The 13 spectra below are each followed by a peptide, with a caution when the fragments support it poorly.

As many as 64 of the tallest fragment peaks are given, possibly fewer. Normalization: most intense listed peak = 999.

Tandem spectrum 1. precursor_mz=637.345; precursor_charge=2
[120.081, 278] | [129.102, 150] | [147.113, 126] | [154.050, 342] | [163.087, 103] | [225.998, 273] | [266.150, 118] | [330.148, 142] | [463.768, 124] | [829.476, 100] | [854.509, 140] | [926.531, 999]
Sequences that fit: {"ISM(ox)PDLNLNLK": 0.90}
Fragment annotation: y1-H2O at 129.10, y1 at 147.11, b3-H2O at 330.15, y8^2+ at 463.77, y7 at 829.48, y8 at 926.53

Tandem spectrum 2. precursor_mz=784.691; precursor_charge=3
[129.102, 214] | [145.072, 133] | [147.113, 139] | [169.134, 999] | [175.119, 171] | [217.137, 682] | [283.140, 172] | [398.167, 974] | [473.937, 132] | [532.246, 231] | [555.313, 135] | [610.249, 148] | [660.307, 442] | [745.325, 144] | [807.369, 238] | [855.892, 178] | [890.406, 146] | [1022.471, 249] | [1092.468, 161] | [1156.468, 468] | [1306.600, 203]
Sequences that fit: {"LMPGQDPDKTISDM(ox)FQNQDR": 0.90}
Fragment annotation: y1 at 175.12, a2 at 217.14, internal-PGQ at 283.14, internal-PGQD at 398.17, y4 at 532.25, internal-PDKTI at 555.31, internal-PGQDPD at 610.25, y5 at 660.31, y6 at 807.37, y14^2+ at 855.89, y7-CH4SO at 890.41, y9-CH4SO at 1092.47, y9 at 1156.47, y11-CH4SO at 1306.60

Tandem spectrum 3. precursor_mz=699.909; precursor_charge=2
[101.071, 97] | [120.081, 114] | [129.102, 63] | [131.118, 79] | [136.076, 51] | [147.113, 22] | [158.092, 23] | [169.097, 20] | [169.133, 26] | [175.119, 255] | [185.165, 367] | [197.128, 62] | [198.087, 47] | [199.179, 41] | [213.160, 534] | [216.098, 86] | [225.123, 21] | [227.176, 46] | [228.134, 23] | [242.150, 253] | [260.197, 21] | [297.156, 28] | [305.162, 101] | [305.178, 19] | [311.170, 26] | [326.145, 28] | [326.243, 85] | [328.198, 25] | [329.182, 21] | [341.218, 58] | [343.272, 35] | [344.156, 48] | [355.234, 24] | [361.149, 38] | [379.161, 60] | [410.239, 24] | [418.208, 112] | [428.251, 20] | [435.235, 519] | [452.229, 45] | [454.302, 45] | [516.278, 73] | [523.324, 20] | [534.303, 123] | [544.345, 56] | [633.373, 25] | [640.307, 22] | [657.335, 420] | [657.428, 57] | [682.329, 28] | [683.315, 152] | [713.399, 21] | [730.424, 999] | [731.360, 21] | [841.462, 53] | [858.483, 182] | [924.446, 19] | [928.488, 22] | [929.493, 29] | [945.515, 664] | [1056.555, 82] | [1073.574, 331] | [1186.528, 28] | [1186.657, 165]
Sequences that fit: {"VLLQSQPVVPYR": 0.99}
Fragment annotation: immonium Q at 101.07, immonium Y at 136.08, y1-NH3 at 158.09, internal-PV-CO at 169.13, y1 at 175.12, a2 at 185.17, internal-PV at 197.13, internal-QS-H2O at 198.09, internal-LL-CO at 199.18, b2 at 213.16, internal-QS at 216.10, internal-LL at 227.18, internal-LQ at 242.15, internal-LQS-H2O at 311.17, internal-QSQ-H2O at 326.15, b3 at 326.24, internal-LQS at 329.18, internal-QSQ at 344.16, internal-LLQ at 355.23, y3-NH3 at 418.21, y3 at 435.24, b4 at 454.30, b5-H2O at 523.32, y4 at 534.30, y5 at 633.37, y6-NH3 at 713.40, y6 at 730.42, y7-NH3 at 841.46, y7 at 858.48, y8-NH3 at 928.49, y8 at 945.52, y9-NH3 at 1056.56, y9 at 1073.57, y10 at 1186.66

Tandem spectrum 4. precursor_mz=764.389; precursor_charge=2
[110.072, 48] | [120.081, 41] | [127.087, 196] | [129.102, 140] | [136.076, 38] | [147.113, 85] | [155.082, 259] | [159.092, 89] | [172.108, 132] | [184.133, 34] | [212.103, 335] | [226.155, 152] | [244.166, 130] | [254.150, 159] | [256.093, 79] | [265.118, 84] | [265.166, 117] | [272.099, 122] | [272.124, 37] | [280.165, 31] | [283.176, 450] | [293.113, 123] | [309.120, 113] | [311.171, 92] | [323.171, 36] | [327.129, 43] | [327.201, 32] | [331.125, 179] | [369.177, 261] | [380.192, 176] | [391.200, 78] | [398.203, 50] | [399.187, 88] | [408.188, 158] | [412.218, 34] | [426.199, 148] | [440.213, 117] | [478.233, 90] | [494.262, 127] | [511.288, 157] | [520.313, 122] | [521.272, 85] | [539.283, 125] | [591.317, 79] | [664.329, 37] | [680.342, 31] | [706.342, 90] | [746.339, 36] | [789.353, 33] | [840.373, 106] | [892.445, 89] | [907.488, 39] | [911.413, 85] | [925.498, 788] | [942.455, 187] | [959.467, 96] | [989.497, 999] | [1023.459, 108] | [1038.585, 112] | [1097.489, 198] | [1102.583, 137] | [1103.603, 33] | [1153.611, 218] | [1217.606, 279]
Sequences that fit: {"GPGVDLPSVDLSM(ox)PK": 0.99}
Fragment annotation: a2 at 127.09, y1-H2O at 129.10, y1 at 147.11, b2 at 155.08, b3 at 212.10, y2-H2O at 226.16, y2 at 244.17, internal-PGV at 254.15, internal-GVD at 272.12, a4 at 283.18, b4 at 311.17, y3-CH4SO at 327.20, internal-PGVD at 369.18, y3 at 391.20, a5 at 398.20, internal-PSVD at 399.19, b5-H2O at 408.19, b5 at 426.20, y4 at 478.23, a6 at 511.29, b6-H2O at 521.27, b6 at 539.28, y5 at 591.32, y6 at 706.34, y8 at 892.45, y9-CH4SO at 925.50, y9 at 989.50, y10-CH4SO at 1038.59, y10 at 1102.58, y11-CH4SO at 1153.61, y11 at 1217.61

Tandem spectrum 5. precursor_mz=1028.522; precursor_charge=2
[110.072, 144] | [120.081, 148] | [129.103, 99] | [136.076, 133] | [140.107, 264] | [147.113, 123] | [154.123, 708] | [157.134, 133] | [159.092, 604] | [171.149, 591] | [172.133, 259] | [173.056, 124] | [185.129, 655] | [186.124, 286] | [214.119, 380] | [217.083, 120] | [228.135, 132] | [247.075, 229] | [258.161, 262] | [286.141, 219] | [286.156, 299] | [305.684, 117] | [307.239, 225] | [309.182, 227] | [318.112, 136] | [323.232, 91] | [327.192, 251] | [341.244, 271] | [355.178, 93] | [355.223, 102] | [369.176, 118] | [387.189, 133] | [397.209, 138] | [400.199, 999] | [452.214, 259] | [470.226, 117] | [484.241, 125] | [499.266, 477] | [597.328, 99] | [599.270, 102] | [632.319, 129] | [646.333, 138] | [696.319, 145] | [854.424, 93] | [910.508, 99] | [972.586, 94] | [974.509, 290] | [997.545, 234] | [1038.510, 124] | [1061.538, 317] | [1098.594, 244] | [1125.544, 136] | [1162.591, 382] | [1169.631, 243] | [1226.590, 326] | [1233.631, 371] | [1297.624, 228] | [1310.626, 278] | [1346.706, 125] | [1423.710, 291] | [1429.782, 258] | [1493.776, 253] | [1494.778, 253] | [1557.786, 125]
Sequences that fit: {"NVWVFLATSGTLAGIM(ox)GM(ox)R": 0.99}
Fragment annotation: immonium F at 120.08, immonium W at 159.09, a2 at 186.12, b2 at 214.12, b3 at 400.20, b4 at 499.27, y6-CH4SO at 632.32, b5 at 646.33, y6 at 696.32, y10-CH4SO at 974.51, y10 at 1038.51, y11-CH4SO at 1061.54, y11 at 1125.54, y12-CH4SO at 1162.59, y12 at 1226.59, y13-CH4SO at 1233.63, y13 at 1297.62, y14-CH4SO at 1346.71, y15-CH4SO at 1493.78, y15-CH4SO isotope at 1494.78, y15 at 1557.79

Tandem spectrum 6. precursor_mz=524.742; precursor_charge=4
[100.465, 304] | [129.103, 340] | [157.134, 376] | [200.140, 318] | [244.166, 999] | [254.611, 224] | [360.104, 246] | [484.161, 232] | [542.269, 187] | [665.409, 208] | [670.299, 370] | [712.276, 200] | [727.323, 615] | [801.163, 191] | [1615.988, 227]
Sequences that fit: {"QKNNGQNLDEDLGHC(cam)EPK": 0.60}
Fragment annotation: y1-H2O at 129.10, y2 at 244.17, internal-DED at 360.10, internal-GHC(cam)E at 484.16, b5 at 542.27, y5 at 670.30, y6 at 727.32

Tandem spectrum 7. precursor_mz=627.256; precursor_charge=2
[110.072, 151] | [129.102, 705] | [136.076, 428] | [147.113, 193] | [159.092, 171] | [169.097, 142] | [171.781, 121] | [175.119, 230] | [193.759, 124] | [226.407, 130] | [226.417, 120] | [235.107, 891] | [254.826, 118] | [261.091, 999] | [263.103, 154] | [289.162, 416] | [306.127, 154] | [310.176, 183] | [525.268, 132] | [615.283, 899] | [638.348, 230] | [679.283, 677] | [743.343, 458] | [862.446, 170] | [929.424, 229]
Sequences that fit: {"(ac)-AM(ox)WQGAM(ox)DNR": 0.90}
Fragment annotation: immonium W at 159.09, y1 at 175.12, b2 at 261.09, y2 at 289.16, y6-CH4SO at 615.28, y6 at 679.28, y7-CH4SO at 743.34, y8-CH4SO at 929.42

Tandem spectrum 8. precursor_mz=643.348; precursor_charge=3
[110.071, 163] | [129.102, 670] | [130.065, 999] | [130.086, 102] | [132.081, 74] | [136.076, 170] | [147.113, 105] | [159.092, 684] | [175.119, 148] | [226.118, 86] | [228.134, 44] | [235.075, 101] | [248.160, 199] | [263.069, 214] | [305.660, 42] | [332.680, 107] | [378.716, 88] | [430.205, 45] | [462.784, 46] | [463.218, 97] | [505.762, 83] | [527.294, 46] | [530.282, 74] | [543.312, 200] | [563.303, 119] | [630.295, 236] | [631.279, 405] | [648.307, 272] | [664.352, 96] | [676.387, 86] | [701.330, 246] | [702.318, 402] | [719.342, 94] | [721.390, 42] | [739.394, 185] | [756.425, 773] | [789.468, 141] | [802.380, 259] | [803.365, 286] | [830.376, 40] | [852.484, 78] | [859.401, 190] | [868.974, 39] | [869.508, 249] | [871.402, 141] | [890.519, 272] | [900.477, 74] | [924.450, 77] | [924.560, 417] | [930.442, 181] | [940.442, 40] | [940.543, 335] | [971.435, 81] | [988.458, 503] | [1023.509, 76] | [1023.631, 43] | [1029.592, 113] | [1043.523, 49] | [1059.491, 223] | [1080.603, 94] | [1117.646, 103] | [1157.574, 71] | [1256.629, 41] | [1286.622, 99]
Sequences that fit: {"KNGGLGHM(ox)NITLLSDITK": 0.99}
Fragment annotation: immonium H at 110.07, y1-H2O at 129.10, y1-NH3 at 130.09, y1 at 147.11, b2-NH3 at 226.12, y2 at 248.16, b7^2+ at 332.68, b9^2+ at 463.22, b6 at 527.29, y5 at 563.30, b7 at 664.35, y6 at 676.39, y7 at 789.47, y8 at 890.52, y17^2+ at 900.48, y10 at 1117.65

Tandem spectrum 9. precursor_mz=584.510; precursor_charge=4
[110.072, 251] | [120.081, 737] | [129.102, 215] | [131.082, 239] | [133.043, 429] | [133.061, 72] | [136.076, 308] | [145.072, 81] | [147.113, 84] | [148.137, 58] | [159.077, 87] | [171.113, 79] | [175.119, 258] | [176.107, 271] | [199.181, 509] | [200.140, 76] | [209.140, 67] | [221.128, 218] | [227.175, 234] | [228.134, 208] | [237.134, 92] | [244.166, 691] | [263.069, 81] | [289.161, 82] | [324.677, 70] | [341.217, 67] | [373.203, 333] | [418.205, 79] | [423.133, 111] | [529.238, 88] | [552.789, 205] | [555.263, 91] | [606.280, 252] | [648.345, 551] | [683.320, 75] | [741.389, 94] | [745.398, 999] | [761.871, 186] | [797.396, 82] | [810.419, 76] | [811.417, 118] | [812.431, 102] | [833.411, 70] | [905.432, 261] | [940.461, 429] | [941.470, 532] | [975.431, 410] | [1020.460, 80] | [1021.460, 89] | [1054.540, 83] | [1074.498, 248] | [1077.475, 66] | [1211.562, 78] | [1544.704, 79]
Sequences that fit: {"FTM(ox)DC(cam)AAPTIHVYEQHENR": 0.99}
Fragment annotation: immonium H at 110.07, immonium F at 120.08, immonium C(cam) at 133.04, immonium Y at 136.08, y1 at 175.12, a2 at 221.13, y2 at 289.16, y3 at 418.21, y8-NH3^2+ at 529.24, y4 at 555.26, y9^2+ at 606.28, y5 at 683.32, y12^2+ at 761.87, y13^2+ at 797.40, y7 at 975.43, y8 at 1074.50, y9 at 1211.56

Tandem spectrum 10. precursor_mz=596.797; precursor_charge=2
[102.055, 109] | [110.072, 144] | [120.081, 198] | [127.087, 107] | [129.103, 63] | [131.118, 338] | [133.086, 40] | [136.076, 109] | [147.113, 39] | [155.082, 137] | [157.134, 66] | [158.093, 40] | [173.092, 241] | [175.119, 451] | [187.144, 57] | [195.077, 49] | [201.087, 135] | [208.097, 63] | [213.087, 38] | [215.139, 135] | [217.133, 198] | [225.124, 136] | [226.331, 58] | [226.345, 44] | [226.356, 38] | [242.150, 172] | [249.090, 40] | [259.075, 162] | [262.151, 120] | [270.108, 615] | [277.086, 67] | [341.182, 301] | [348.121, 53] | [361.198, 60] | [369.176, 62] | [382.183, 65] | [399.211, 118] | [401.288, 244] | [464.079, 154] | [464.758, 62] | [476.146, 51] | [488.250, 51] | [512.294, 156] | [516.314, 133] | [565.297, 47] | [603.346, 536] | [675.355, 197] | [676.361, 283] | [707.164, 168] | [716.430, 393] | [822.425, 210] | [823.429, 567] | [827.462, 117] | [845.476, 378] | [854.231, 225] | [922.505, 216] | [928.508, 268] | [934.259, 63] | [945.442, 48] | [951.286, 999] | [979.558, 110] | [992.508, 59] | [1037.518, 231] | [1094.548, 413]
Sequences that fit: {"AEM(ox)ELSDLIR": 0.99}
Fragment annotation: immonium E at 102.06, y1-NH3 at 158.09, a2 at 173.09, y1 at 175.12, b2 at 201.09, b3 at 348.12, y3 at 401.29, y4 at 516.31, y5 at 603.35, y6 at 716.43, y7-H2O at 827.46, y7 at 845.48, y8-CH4SO at 928.51, y8 at 992.51

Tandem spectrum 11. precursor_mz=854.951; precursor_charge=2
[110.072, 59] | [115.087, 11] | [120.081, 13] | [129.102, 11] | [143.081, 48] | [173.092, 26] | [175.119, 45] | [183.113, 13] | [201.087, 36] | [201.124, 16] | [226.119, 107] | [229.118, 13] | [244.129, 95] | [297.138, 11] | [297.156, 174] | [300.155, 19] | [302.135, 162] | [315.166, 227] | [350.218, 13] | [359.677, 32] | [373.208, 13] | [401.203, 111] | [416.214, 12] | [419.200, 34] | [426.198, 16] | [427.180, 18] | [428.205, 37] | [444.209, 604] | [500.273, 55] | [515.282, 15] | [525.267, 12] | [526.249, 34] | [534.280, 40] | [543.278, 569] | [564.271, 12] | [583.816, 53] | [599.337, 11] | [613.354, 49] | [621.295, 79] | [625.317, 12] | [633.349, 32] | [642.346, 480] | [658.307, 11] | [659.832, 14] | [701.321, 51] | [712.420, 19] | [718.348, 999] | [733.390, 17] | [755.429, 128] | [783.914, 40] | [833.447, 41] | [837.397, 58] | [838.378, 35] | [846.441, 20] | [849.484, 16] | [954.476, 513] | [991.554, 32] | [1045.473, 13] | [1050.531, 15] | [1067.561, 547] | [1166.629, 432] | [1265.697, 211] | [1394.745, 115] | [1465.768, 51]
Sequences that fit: {"ISREGVLYAGSGTKDR": 0.65}
Fragment annotation: y1 at 175.12, b2-H2O at 183.11, b2 at 201.12, internal-KD at 244.13, y10-H2O^2+ at 525.27, y10^2+ at 534.28, b5 at 543.28, y11^2+ at 583.82, b6 at 642.35, b7 at 755.43, p-NH3^2+ at 846.44, y9 at 954.48, y10-NH3 at 1050.53, y10 at 1067.56, y11 at 1166.63

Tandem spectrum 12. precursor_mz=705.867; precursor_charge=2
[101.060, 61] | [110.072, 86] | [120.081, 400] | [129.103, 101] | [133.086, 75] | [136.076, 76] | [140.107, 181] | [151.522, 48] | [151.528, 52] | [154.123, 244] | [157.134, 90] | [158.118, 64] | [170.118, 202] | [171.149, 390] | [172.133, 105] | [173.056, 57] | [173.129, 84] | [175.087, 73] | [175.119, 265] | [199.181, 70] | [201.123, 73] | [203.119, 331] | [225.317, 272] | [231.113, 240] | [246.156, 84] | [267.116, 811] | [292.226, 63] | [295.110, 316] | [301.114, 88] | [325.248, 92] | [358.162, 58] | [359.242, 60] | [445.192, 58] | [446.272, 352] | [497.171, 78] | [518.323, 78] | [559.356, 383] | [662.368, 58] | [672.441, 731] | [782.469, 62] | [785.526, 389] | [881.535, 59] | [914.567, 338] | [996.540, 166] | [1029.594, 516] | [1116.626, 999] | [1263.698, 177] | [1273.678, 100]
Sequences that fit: {"M(ox)FSDEILLSLAR": 0.99}
Fragment annotation: immonium F at 120.08, internal-LS-CO at 173.13, y1 at 175.12, internal-LS at 201.12, b2-CH4SO at 231.11, y2 at 246.16, a2 at 267.12, b2 at 295.11, internal-DEI at 358.16, y3 at 359.24, internal-SDEI at 445.19, y4 at 446.27, b4 at 497.17, y5 at 559.36, y6 at 672.44, y7 at 785.53, y8 at 914.57, y9 at 1029.59, y10 at 1116.63, y11 at 1263.70

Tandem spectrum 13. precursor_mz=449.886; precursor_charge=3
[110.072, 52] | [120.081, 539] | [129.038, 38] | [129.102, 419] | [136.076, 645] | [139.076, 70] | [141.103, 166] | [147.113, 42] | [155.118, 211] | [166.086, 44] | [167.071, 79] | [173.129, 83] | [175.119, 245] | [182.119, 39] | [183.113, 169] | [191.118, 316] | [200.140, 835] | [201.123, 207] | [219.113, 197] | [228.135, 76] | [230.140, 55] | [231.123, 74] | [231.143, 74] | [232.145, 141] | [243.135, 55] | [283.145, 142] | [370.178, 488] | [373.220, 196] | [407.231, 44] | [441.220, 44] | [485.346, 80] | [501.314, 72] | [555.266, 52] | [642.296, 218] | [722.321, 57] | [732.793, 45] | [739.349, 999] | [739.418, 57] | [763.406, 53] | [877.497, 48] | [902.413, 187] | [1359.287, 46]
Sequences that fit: {"NIAFYPSNHER": 0.99}
Fragment annotation: immonium H at 110.07, immonium F at 120.08, immonium Y at 136.08, y1 at 175.12, internal-AF-CO at 191.12, a2 at 200.14, internal-AF at 219.11, b2 at 228.14, y6^2+ at 370.18, y3 at 441.22, y4 at 555.27, y5 at 642.30, y6-NH3 at 722.32, y6 at 739.35, y7 at 902.41

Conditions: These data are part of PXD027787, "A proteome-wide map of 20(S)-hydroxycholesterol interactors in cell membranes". Species of origin: Mus musculus. The sample: strain: NIH3T3; material: cell lysate; extract: biotinylated 20(S)-hydroxycholesterol probe pulldown. The digestion used trypsin. The fragments were produced by HCD.